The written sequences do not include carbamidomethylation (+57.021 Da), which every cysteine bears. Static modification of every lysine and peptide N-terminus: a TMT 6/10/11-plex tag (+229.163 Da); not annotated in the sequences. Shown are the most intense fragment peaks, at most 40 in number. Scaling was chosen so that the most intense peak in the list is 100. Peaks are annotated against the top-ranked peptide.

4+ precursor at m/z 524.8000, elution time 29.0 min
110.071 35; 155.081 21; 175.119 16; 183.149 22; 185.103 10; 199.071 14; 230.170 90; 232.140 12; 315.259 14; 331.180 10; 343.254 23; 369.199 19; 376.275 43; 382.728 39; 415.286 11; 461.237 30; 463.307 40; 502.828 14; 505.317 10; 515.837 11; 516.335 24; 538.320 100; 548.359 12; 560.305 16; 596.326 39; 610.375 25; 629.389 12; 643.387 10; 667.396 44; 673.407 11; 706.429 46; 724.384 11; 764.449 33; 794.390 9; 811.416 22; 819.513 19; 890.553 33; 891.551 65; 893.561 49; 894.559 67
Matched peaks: imm. H (110.071), y1 (175.119), y3++ (185.103), cleaved tag (230.170), y2 (232.140), y3 (369.199), b2 (461.237), internal-TGK (516.335), b6++ (538.320), b3 (560.305), y6 (596.326), b8++ (643.387), y7 (724.384), y8-NH3 (794.390), y8 (811.416)
First choice: ACVTGKPISQGGIHGR
Match probability: 0.99
PTMs: only the fixed ones | Chemical formula: C84[13C]8H156N26[15N]2O25S | Calculated mass: 2095.1726 Da | Share of listed intensity explained: 39% | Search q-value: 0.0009 | From protein: Glutamate dehydrogenase 1, mitochondrial (Glud1, P26443) | Species: Mus musculus | Precursor neutral mass: 2095.171 Da | Residues the ladder does not order: A1-C2, T4-K6, P7-I8, G11-I13

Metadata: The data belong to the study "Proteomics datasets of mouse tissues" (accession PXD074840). The sample was sourced from Mus musculus. Experimental condition: strain: C57BL/6N; sex: male and female mixed in TMT set. Enzymatic digestion was performed using trypsin. Instrument: Orbitrap Exploris 240, HCD.